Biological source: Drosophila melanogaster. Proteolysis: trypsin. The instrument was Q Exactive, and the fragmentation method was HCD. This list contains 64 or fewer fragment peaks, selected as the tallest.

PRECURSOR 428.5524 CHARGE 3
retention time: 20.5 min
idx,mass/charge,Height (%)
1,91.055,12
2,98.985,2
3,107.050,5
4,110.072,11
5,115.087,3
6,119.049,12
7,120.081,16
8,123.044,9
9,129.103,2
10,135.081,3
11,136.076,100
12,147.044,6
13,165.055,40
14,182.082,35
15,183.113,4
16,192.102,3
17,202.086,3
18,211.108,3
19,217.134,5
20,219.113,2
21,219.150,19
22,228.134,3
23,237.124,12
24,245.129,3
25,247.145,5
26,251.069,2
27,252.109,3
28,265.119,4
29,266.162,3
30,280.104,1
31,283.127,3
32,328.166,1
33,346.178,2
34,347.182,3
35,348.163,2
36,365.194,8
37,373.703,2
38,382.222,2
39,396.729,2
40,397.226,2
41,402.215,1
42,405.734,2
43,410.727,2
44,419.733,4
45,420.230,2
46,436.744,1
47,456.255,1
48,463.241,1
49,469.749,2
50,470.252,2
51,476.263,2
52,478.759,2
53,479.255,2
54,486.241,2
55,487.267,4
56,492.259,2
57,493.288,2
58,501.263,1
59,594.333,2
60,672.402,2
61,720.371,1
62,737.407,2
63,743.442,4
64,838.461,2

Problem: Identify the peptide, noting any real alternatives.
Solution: LNHKPFTYTY, probability 0.99

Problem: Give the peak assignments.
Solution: imm. Y at 136.076, y1 at 182.082, imm. F at 120.081, imm. H at 110.072, b3 at 365.194, int PF-CO at 217.134, b4(2+) at 247.145, y2-H2O at 265.119, b7(2+) at 419.733, b2-NH3 at 211.108, int HK at 266.162, b2 at 228.134, int NH at 252.109, b3-H2O at 347.182, int PF at 245.129, y2 at 283.127, b7-H2O(2+) at 410.727, b3-NH3 at 348.163, b4 at 493.288, int PFT at 346.178, b8-H2O(2+) at 492.259, b4-NH3 at 476.263, b7 at 838.461, b6 at 737.407, b6-NH3 at 720.371, b8(2+) at 501.263, int PFT-H2O at 328.166

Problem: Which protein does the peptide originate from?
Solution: Larval serum protein 1 beta chain (Lsp1beta, P11996), residues 565 to 574.

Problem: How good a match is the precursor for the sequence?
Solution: That is an error of +0.6 ppm, since the calculated m/z is 428.5522.

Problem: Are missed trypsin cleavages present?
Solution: Zero.